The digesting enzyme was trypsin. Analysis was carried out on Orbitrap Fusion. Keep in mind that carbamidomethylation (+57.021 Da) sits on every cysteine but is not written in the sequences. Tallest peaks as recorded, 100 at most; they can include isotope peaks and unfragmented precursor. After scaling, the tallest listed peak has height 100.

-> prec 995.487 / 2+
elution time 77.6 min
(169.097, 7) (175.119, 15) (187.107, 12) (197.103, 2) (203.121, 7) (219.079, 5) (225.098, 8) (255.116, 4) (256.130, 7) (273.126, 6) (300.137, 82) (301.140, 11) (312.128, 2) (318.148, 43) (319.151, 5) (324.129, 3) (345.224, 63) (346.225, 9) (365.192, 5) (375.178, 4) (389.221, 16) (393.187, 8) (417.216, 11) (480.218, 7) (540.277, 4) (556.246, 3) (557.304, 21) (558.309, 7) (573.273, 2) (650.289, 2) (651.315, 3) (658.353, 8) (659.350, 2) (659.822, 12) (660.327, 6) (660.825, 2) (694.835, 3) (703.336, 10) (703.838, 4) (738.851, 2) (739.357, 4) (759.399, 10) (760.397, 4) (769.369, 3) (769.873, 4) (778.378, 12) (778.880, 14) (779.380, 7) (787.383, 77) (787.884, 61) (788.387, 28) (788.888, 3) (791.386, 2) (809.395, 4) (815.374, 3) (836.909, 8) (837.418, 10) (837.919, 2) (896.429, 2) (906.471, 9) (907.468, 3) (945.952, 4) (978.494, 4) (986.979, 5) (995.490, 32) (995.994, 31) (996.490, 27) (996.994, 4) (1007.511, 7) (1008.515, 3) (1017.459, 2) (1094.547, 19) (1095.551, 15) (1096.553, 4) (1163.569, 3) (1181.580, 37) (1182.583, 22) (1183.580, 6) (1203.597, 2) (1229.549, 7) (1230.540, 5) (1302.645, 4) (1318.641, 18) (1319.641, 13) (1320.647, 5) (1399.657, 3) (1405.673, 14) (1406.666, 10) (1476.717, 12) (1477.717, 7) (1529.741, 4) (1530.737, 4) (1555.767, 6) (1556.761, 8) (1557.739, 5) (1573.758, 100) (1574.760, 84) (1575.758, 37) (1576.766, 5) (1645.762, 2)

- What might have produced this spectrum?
  1. VSMVPASHSSTFTTPDGLR, 99%

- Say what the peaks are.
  {"169.10": "b2-H2O", "175.12": "y1", "187.11": "b2", "197.10": "SH-CO internal", "219.08": "SM internal", "225.10": "SH internal", "256.13": "PAS internal", "300.14": "b3-H2O", "301.14": "b3-H2O M+1", "312.13": "SHS internal", "318.15": "b3", "319.15": "b3 M+1", "345.22": "y3", "346.23": "y3 M+1", "389.22": "a4", "393.19": "PASH internal", "417.22": "b4", "480.22": "PASHS internal", "540.28": "y5-NH3", "557.30": "y5", "558.31": "y5 M+1", "651.32": "y12-NH3^2+", "658.35": "y6", "659.82": "y12^2+", "660.33": "y12^2+ M+1", "660.83": "y12^2+ M+2", "694.84": "y13-NH3^2+", "703.34": "y13^2+", "703.84": "y13^2+ M+1", "738.85": "y14^2+", "759.40": "y7", "760.40": "y7 M+1", "778.38": "y15-H2O^2+", "778.88": "y15-NH3^2+", "779.38": "y15-NH3^2+ M+1", "787.38": "y15^2+", "787.88": "y15^2+ M+1", "788.39": "y15^2+ M+2", "788.89": "y15^2+ M+3", "791.39": "b8-H2O", "809.40": "b8", "836.91": "y16^2+", "837.42": "y16^2+ M+1", "837.92": "y16^2+ M+2", "896.43": "b9", "906.47": "y8", "907.47": "y8 M+1", "945.95": "y18^2+", "986.98": "parent-NH3^2+", "995.49": "parent^2+", "995.99": "parent^2+ M+1", "996.49": "parent^2+ M+2", "996.99": "parent^2+ M+3", "1007.51": "y9", "1008.52": "y9 M+1", "1094.55": "y10", "1095.55": "y10 M+1", "1096.55": "y10 M+2", "1163.57": "y11-H2O", "1181.58": "y11", "1182.58": "y11 M+1", "1183.58": "y11 M+2", "1318.64": "y12", "1319.64": "y12 M+1", "1320.65": "y12 M+2", "1405.67": "y13", "1406.67": "y13 M+1", "1476.72": "y14", "1477.72": "y14 M+1", "1530.74": "b15", "1555.77": "y15-H2O", "1556.76": "y15-H2O M+1", "1573.76": "y15", "1574.76": "y15 M+1", "1575.76": "y15 M+2", "1576.77": "y15 M+3", "1645.76": "b16"}

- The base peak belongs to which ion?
  m/z 1573.758 is y15: the last 15 residues (PASHSSTFTTPDGLR), charge 1+.

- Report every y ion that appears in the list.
  y1, y3, y5, y6, y7, y8, y9, y10, y11, y12, y13, y14, y15, y16 and y18.